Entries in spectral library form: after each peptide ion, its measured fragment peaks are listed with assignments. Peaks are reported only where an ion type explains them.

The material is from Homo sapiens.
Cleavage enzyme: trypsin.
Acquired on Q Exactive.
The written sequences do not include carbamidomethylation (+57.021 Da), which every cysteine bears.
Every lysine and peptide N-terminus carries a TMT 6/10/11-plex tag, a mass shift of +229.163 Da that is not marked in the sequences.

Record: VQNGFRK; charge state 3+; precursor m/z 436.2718
101.071, 9 = Q immonium; 120.081, 40 = F immonium; 230.170, 100 = whole tag; 258.178, 2 = y2-NH3 2+; 301.244, 8 = a1
329.239, 24 = b1; 368.737, 2 = y4 2+; 376.276, 32 = y1; 429.302, 2 = a2; 430.598, 3 = parent-NH3 3+
457.296, 24 = b2; 466.272, 2 = b6 2+; 515.348, 18 = y2-NH3; 571.338, 7 = b3; 628.360, 14 = b4
662.414, 6 = y3-NH3; 719.445, 3 = y4-NH3; 833.485, 2 = y5-NH3; 978.568, 7 = y6
Match confidence: 95%

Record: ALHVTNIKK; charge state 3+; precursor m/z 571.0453
110.072, 35 = H immonium; 209.140, 11 = internal HV-CO; 230.170, 100 = whole tag; 237.134, 4 = internal HV; 251.150, 8 = internal LH
273.212, 17 = a1; 276.179, 12 = b3 2+; 301.207, 46 = b1; 325.713, 3 = b4 2+; 350.219, 4 = internal LHV
376.276, 26 = y1; 386.297, 9 = a2; 414.292, 32 = b2; 423.815, 3 = y3 2+; 424.249, 3 = b6-H2O 2+
480.834, 3 = y4 2+; 523.356, 8 = a3; 551.349, 30 = b3; 565.375, 3 = parent-NH3 3+; 580.892, 14 = y6 2+
751.462, 4 = b5; 865.504, 3 = b6; 1061.706, 39 = y5; 1160.770, 7 = y6; 1297.835, 18 = y7
1410.915, 4 = y8
Match confidence: 99%

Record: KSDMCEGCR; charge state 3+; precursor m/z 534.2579
112.087, 15 = R-NH3 immonium; 133.043, 28 = C(cam) immonium; 158.092, 23 = y1-NH3; 175.118, 65 = y1; 230.170, 98 = whole tag
318.123, 13 = y2-NH3; 375.144, 9 = y3-NH3; 392.171, 33 = y3; 460.767, 14 = b4 2+; 521.210, 9 = y4
664.215, 8 = y5-NH3; 681.241, 8 = y5; 789.487, 100 = b3; 812.286, 46 = y6; 1014.346, 25 = y8
1052.564, 30 = a5; 1080.556, 27 = b5; 1181.604, 15 = a6; 1209.601, 16 = b6; 1266.621, 15 = b7
Match confidence: 99%

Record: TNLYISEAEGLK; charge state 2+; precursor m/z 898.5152
228.133, 3 = internal NL; 230.170, 100 = whole tag; 303.223, 16 = a1; 331.219, 19 = b1; 376.275, 63 = y1
417.266, 10 = a2; 445.260, 37 = b2; 489.358, 7 = y2; 530.351, 32 = a3; 546.381, 38 = y3
558.345, 35 = b3; 675.420, 15 = y4; 693.415, 12 = a4; 721.409, 57 = b4; 746.461, 23 = y5
834.498, 25 = b5; 875.513, 4 = y6; 921.523, 11 = b6; 962.542, 26 = y7; 1050.571, 6 = b7
1075.615, 14 = y8; 1121.612, 5 = b8; 1238.683, 7 = y9; 1307.658, 7 = b10
Match confidence: 99%

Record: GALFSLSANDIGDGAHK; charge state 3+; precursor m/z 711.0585
110.071, 56 = H immonium; 120.081, 37 = F immonium; 159.076, 8 = internal SA; 201.123, 9 = internal SL; 230.077, 16 = internal ND
230.170, 80 = whole tag; 287.192, 5 = b1; 301.114, 7 = internal AND; 321.200, 16 = y4 2+; 330.234, 9 = a2
358.228, 32 = b2; 376.276, 100 = y1; 388.146, 8 = internal SAND; 443.318, 11 = a3; 463.765, 5 = y7 2+
471.313, 61 = b3; 513.334, 91 = y2; 584.372, 10 = y3; 590.387, 13 = a4; 618.381, 63 = b4
641.392, 37 = y4; 677.417, 13 = a5; 687.402, 35 = b5-H2O; 705.412, 88 = b5; 756.418, 10 = y5
790.502, 12 = a6; 795.434, 7 = y6-H2O; 800.487, 12 = b6-H2O; 813.440, 61 = y6; 818.496, 30 = b6
887.518, 19 = b7-H2O; 905.529, 23 = b7; 926.522, 9 = y7; 958.556, 7 = b8-H2O; 976.565, 8 = b8
1041.550, 6 = y8; 1205.632, 26 = b10
Match confidence: 99%